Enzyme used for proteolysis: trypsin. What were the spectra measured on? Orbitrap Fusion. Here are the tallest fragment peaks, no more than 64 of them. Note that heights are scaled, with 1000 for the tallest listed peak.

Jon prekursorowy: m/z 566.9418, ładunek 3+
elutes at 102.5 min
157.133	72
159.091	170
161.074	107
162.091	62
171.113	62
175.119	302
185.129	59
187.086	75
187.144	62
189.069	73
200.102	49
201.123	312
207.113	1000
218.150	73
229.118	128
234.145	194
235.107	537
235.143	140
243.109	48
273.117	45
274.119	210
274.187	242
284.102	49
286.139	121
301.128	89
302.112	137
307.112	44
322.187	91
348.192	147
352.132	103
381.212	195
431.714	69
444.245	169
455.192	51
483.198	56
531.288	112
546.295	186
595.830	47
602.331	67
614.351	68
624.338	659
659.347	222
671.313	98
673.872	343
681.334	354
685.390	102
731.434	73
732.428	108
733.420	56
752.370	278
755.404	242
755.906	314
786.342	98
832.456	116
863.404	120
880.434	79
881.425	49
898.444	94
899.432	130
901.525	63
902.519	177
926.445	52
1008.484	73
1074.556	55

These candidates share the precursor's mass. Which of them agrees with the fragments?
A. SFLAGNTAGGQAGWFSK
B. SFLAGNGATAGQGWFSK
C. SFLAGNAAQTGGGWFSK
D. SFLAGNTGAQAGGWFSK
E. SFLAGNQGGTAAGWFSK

D - SFLAGNTGAQAGGWFSK.

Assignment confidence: fairly high, 90%
Fragment matches: 207.113 -> a2 | 235.107 -> b2 | 681.334 -> y6 | 752.370 -> y7 | 381.212 -> y3 | 234.145 -> y2 | 159.091 -> imm(W) | 348.192 -> b3 | 863.404 -> y8-NH3 | 301.128 -> int. GGW | 880.434 -> y8 | 1008.484 -> y10 | 431.714 -> y8-H2O^2 | 243.109 -> int. AGN | 273.117 -> int. GNT